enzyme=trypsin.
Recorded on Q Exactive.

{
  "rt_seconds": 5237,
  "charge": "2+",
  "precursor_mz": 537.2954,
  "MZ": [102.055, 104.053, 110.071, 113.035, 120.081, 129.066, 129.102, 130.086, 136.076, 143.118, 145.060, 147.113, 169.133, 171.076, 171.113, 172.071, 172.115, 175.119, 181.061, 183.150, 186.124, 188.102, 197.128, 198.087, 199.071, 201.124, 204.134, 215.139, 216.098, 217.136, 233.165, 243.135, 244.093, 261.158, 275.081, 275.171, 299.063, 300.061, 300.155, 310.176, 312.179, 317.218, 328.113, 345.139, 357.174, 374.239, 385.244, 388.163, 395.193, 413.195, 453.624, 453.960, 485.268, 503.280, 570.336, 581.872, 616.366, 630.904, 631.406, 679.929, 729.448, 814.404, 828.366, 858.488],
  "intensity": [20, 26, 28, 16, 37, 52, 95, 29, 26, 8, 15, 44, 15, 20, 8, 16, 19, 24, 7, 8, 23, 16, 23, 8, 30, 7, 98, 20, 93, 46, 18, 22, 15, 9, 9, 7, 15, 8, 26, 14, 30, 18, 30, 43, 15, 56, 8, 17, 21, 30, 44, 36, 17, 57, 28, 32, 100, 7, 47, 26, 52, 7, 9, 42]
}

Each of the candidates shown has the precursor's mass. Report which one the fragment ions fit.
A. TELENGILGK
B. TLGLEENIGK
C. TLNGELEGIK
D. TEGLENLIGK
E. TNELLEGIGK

Candidate E, TNELLEGIGK.

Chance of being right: 99%
Fragment assignments: Imm-E (102.055), y1-H2O (129.102), y1-NH3 (130.086), GI-CO internal (143.118), y1 (147.113), GI internal (171.113), y2-H2O (186.124), a2 (188.102), b2-H2O (198.087), b2-NH3 (199.071), y2 (204.134), EL-CO internal (215.139), b2 (216.098), EL internal (243.135), NE internal (244.093), LEG internal (300.155), y3 (317.218), b3-NH3 (328.113), b3 (345.139), NEL internal (357.174), y4 (374.239), y5-H2O (485.268), y5 (503.280), y6 (616.366), y7 (729.448), y8 (858.488)